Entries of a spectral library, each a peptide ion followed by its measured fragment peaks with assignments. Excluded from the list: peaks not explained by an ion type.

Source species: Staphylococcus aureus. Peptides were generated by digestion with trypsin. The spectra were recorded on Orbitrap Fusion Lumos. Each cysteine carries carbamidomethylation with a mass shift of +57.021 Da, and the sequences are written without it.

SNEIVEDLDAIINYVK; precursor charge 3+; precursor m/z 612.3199
636.371 = 100 [y5]
331.125 = 40 [b3]
935.519 = 40 [y8]
523.287 = 35 [y4]
749.457 = 30 [y6]
820.495 = 30 [y7]
444.208 = 27 [b4]
202.082 = 20 [b2]
543.275 = 18 [b5]
391.198 = 16 [internal INY]
229.118 = 12 [internal VE]
787.342 = 11 [b7]
409.245 = 11 [y3]
228.133 = 11 [internal IN]
201.123 = 10 [internal VE-CO]
427.182 = 10 [b4-NH3]
344.143 = 8 [internal VED]
246.181 = 8 [y2]
147.112 = 8 [y1]
473.189 = 8 [internal EDLD]
672.321 = 8 [b6]
314.098 = 7 [b3-NH3]
490.264 = 7 [internal INYV]
278.116 = 6 [internal NY]
245.077 = 6 [internal ED]
416.213 = 5 [a4]
413.237 = 5 [internal LDAI]
377.180 = 5 [internal NYV]
300.155 = 5 [internal LDA]
136.075 = 5 [Y immonium]
526.256 = 5 [b5-NH3]
250.117 = 4 [internal NY-CO]
506.258 = 4 [y4-NH3]
415.183 = 4 [internal DLDA]
Probability correct: 0.99

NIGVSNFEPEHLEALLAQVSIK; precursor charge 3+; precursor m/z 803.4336
200.139 = 100 [a2]
1547.875 = 88 [y14]
228.134 = 49 [b2]
1071.641 = 29 [y10]
285.155 = 27 [b3]
1184.726 = 26 [y11]
347.229 = 17 [y3]
120.081 = 17 [F immonium]
645.391 = 15 [y6]
129.102 = 14 [y1-H2O]
871.556 = 12 [y8]
147.113 = 11 [y1]
677.329 = 10 [internal PEHLEA]
446.297 = 10 [y4]
268.128 = 7 [b3-NH3]
110.071 = 5 [H immonium]
Probability correct: 0.99

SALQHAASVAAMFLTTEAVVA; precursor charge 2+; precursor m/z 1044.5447
1138.567 = 100 [b12]
1007.527 = 66 [b11]
1285.641 = 49 [b13]
504.267 = 28 [b11^2]
120.080 = 22 [F immonium]
847.443 = 22 [b9-H2O]
936.498 = 18 [b10]
679.354 = 15 [b7]
608.309 = 10 [b6]
1398.719 = 9 [b14]
242.150 = 9 [internal LQ]
865.452 = 8 [b9]
766.386 = 7 [b8]
537.272 = 7 [b5]
261.158 = 6 [internal FL]
300.155 = 6 [internal EAV]
215.138 = 6 [internal LT]
Probability correct: 0.98